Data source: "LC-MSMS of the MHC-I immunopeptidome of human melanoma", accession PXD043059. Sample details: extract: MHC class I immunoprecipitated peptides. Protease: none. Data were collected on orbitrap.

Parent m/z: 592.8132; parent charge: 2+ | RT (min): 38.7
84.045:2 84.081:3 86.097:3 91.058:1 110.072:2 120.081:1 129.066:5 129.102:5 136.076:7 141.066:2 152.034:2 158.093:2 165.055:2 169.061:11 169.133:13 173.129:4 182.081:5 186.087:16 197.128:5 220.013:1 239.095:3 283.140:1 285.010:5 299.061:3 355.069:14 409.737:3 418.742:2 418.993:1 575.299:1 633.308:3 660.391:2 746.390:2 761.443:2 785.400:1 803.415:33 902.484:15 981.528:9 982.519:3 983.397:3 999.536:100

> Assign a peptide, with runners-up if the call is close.
1. GQPVGLRHTGY | 99%

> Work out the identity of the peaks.
  999.536 y9
  803.415 y7
  186.087 b2
  902.484 y8
  169.133 int PV-CO
  169.061 b2-NH3
  981.528 y9-H2O
  136.076 immonium Y
  182.081 y1
  197.128 int PV
  633.308 y5
  86.097 immonium L/I
  660.391 int PVGLRH
  84.045 immonium Q-NH3
  110.072 immonium H
  746.390 y6
  158.093 a2
  283.140 b3
  785.400 y7-H2O

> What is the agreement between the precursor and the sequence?
From the calculated m/z, 592.8122, an error of +1.7 ppm follows.

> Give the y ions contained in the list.
y1, y5, y6, y7, y8 and y9.